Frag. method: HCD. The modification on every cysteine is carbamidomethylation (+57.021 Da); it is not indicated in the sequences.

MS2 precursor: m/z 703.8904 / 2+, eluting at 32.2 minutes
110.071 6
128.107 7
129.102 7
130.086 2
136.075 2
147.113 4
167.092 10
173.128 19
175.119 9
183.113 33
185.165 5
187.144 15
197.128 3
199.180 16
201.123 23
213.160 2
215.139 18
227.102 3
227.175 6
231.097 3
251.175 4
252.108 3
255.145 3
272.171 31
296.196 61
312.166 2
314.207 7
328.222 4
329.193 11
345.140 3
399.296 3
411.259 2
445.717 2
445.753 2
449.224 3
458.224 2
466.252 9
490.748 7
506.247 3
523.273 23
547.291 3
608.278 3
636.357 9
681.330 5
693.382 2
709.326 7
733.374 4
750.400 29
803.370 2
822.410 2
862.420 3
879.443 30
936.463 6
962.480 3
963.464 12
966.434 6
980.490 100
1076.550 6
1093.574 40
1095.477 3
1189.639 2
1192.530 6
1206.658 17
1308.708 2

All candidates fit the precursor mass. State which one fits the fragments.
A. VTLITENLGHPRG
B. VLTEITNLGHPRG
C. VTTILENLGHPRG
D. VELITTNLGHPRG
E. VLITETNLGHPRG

Pick A, VTLITENLGHPRG. The b and y ion matches total 13 for A, 9 for B, 8 for C, 5 for D and 8 for E.

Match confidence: 99%
Peak labels: 110.071 = immonium H, 173.128 = a(2), 183.113 = b(2)-H2O, 187.144 = int(TL-CO), 197.128 = int(TL-H2O), 199.180 = int(LI-CO), 201.123 = b(2), 215.139 = int(TL), 227.175 = int(LI), 231.097 = int(TE), 296.196 = b(3)-H2O, 312.166 = y(3)-NH3, 314.207 = b(3), 328.222 = int(TLI), 329.193 = y(3), 345.140 = int(TEN), 449.224 = y(4)-NH3, 458.224 = int(ITEN), 466.252 = y(4), 490.748 = y(9)++, 506.247 = y(5)-NH3, 523.273 = y(5), 547.291 = y(10)++, 636.357 = y(6), 733.374 = y(7)-NH3, 750.400 = y(7), 862.420 = y(8)-NH3, 879.443 = y(8), 962.480 = y(9)-H2O, 963.464 = y(9)-NH3, 980.490 = y(9), 1076.550 = y(10)-NH3, 1093.574 = y(10), 1189.639 = y(11)-NH3, 1206.658 = y(11)